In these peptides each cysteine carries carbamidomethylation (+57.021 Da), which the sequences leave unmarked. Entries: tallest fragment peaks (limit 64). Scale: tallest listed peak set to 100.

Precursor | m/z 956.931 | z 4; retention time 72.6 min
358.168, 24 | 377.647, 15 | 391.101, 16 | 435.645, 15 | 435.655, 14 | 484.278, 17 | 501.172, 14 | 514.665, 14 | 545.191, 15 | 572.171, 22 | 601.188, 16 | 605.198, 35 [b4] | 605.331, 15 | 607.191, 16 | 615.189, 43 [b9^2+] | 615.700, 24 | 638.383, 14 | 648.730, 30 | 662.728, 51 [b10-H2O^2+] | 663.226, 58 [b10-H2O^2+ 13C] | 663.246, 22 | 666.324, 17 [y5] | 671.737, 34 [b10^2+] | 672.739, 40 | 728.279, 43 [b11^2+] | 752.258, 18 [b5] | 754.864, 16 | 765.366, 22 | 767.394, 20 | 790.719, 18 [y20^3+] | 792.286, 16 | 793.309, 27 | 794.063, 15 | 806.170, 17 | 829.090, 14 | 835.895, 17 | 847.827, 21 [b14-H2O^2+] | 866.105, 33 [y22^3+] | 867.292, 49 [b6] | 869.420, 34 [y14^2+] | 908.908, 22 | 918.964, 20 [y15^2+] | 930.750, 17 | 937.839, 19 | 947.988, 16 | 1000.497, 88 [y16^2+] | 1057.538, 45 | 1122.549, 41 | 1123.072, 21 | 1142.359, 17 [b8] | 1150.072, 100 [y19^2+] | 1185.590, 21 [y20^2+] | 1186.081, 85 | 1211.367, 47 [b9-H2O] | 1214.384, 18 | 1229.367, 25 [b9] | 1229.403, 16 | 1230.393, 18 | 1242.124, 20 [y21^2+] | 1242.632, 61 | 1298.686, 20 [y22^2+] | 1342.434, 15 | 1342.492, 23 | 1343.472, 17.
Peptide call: HFCCFDCDSILAGEIYVMVNDKPVCKPCYVK
Reliability: 90%
Also possible: n/a
Formula: C167H254N42O49S6; Monoisotopic mass: 3823.6999 Da; Share of listed intensity explained: 46%; Bonds covered: 12 of 30; Protein: Testin (TES, Q9UGI8); Residues: 325-355; Observed mass: 3823.695 Da; Order not shown by the fragments: H1-C4, C7-D8, G13-I15, M18-K26, P27-K31

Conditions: Organism: Homo sapiens. Tissue ground under liquid nitrogen, lysed, TCA precipitated, trypsin digested; phosphopeptides enriched by IMAC; nanoElute reversed-phase gradient, timsTOF Pro in PASEF mode. Experimental condition: material: esophagogastric junction tissue. Protein digestion was performed with trypsin.